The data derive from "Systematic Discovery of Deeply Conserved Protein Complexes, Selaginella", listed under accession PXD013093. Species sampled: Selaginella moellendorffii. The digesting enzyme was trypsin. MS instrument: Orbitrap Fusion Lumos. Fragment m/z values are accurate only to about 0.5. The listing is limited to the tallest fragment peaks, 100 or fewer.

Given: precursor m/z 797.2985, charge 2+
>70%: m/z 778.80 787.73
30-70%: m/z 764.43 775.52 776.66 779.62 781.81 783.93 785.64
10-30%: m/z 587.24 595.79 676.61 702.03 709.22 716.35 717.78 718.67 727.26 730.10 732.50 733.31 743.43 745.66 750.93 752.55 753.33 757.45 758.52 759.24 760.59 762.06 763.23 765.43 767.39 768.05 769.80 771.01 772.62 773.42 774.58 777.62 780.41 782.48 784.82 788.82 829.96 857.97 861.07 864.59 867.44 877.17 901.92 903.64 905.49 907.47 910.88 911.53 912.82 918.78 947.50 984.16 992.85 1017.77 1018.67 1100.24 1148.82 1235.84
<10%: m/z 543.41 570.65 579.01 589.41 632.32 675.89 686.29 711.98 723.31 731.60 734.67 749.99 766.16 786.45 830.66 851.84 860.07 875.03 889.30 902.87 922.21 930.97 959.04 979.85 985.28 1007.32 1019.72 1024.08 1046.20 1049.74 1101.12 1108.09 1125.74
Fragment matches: none
Candidate: DNESMDDSDYTSSK - 0.90
Modifications: none; Chemical formula: C61H92N16O32S; Precursor mass error: +2.5 ppm; Intensity explained: 0%; Bond coverage: 0 of 13; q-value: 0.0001; Taxon: Selaginella moellendorffii; Order not shown by the fragments: D1-K14